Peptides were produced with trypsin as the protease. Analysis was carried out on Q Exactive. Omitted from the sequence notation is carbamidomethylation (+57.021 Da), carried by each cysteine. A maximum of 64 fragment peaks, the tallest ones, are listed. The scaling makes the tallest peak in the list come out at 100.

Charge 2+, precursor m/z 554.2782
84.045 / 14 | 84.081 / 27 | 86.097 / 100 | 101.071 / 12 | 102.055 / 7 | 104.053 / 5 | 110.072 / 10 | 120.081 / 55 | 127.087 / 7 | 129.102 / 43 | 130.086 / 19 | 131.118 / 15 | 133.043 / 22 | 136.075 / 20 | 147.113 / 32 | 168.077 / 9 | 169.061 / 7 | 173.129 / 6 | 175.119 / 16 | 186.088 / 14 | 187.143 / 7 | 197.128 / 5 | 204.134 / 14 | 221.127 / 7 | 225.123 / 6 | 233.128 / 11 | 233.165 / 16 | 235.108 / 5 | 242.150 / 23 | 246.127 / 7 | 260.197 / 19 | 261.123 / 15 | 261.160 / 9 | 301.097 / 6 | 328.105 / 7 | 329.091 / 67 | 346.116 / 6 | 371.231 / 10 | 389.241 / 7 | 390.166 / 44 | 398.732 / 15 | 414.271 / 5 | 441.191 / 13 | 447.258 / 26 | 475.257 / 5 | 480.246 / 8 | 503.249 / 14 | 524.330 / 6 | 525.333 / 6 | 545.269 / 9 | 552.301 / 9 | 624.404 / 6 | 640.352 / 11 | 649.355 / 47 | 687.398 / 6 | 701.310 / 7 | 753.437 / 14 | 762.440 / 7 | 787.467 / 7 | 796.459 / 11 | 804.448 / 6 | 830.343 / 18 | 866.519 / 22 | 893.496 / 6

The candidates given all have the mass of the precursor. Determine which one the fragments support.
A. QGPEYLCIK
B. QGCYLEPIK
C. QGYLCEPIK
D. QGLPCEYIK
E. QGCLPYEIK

E, i.e. QGCLPYEIK. Per candidate, the matched b and y ions number 3 for A, 5 for B, 3 for C, 4 for D and 8 for E.

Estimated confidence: almost certain, 99%
Interpreted peaks: 147.113 y1; 260.197 y2; 389.241 y3; 552.301 y4; 649.355 y5; 762.440 y6; 186.088 b2; 346.116 b3; 129.102 y1-H2O; 130.086 y1-NH3; 371.231 y3-H2O; 168.077 b2-H2O; 169.061 b2-NH3; 328.105 b3-H2O; 329.091 b3-NH3; 441.191 b4-H2O; 701.310 b6-H2O; 830.343 b7-H2O; 101.071 a1; 545.269 p-H2O 2+; 233.128 internal PY-CO; 261.123 internal PY; 390.166 internal PYE; 503.249 internal LPYE; 84.045 imm(E-H2O); 84.081 imm(K-NH3); 86.097 imm(L/I); 102.055 imm(E); 133.043 imm(C(cam)); 136.075 imm(Y)